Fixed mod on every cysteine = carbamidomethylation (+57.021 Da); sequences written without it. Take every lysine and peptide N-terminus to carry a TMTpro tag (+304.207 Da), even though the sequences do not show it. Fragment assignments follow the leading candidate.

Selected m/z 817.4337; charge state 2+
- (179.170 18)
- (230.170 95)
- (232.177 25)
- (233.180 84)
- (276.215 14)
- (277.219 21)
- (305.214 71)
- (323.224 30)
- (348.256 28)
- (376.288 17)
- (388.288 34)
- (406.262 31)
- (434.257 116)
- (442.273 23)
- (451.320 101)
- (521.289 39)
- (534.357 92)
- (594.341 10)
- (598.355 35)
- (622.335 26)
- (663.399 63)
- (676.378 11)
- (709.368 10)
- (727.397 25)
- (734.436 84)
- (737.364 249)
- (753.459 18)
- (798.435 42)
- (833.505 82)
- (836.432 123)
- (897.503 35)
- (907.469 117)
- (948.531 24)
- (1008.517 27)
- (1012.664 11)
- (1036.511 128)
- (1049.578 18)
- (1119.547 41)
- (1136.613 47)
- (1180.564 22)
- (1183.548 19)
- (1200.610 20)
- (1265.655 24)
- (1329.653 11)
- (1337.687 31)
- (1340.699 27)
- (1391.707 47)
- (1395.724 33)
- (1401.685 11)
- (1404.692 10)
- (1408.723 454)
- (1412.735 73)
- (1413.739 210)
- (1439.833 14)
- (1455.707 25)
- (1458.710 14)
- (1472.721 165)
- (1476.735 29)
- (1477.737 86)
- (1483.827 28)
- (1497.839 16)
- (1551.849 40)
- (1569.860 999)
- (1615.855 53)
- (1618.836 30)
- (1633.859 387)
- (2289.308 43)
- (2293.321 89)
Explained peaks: 451.320: y1 +K, 598.355: y2 +M[+15.9949], 727.397: y3 +E, 798.435: y4 +A, 897.503: y5 +V, 1200.610: y8 +STD, 434.257: b1 +E, 521.289: b2 +S, 622.335: b3 +T, 737.364: b4 +D, 836.432: b5 +V, 907.469: b6 +A, 1036.511: b7 +E, 1183.548: b8 +M[+15.9949], 534.357: y2-CH4SO, 663.399: y3-CH4SO, 734.436: y4-CH4SO, 833.505: y5-CH4SO, 948.531: y6-CH4SO, 1049.578: y7-CH4SO, 1136.613: y8-CH4SO, 1119.547: b8-CH4SO, 406.262: a1, 594.341: a3, 709.368: a4, 1008.517: a7, 1633.859: prec, 305.214: cleaved tag
First choice: ESTDVAEM[+15.9949]K, probability 99%
Mods: oxidation on M8
Theoretical neutral mass: 1632.8526 Da
Precursor mass error: +0.2 ppm
Matched intensity: 41%
Cleavages seen: 8 of 8
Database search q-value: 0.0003
Taxon: Python bivittatus
Measured neutral mass: 1632.853 Da

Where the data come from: The origin of the sample is Python bivittatus. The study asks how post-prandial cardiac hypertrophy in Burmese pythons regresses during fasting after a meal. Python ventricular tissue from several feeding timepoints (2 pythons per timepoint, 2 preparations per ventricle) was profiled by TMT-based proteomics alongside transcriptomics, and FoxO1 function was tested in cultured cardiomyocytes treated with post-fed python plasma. Sample details: material: heart ventricle tissue; mixed: pooled feeding timepoints (TMT multiplex). Proteins were digested with trypsin. MS used: Q Exactive HF-X. Fragments with a clear isotope pattern were recalculated as singly charged ions.